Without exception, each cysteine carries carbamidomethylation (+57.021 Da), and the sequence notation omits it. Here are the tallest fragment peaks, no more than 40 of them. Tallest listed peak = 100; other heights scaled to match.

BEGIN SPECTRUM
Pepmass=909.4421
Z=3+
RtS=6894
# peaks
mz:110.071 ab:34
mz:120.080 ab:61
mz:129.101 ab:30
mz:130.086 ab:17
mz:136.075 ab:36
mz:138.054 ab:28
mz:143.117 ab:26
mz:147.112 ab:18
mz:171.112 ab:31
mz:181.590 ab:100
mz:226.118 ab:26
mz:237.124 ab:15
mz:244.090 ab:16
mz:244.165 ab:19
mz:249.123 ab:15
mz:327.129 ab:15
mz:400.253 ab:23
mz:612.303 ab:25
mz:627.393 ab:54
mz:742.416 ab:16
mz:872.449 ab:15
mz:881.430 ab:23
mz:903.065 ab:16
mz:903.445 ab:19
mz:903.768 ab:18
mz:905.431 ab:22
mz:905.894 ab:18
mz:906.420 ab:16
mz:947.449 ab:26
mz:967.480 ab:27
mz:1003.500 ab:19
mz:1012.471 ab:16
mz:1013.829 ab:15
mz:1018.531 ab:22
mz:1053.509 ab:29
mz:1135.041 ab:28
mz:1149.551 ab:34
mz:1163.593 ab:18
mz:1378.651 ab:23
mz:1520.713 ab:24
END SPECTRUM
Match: LGEGTYTATALQAANDMFEDARPGVK (99%)
Modified residues: none | Molecular formula: C117H184N32O41S | Calculated mass: 2725.3017 Da | Protein match: Collagen alpha-1(XXVIII) chain (COL28A1, Q2UY09) | Location: 871-896 | Measured neutral mass: 2725.304 Da | Specificity: one end was not made by the enzyme
Peaks accounted for:
ion	m/z
y1	147.112
y4	400.253
y6	627.393
y7	742.416
y9	1018.531
y10	1149.551
y12	1378.651
y14	1520.713
y16(2+)	881.430
y18(2+)	967.480
y20(2+)	1053.509
y21(2+)	1135.041
b2	171.112
y1-H2O	129.101
y1-NH3	130.086
b10-H2O	947.449
a2	143.117
parent-H2O(3+)	903.445
parent-NH3(3+)	903.768
int(GEG)	244.090
imm F	120.080
imm Y	136.075

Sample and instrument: Sample: Homo sapiens. The sample: material: sural nerve tissue, fresh frozen; extract: RIPA buffer then 8 M urea, Bullet Blender; dose: 4700 µg tissue. Cleavage enzyme: trypsin. Precursors were fragmented using HCD; instrument: Orbitrap Eclipse.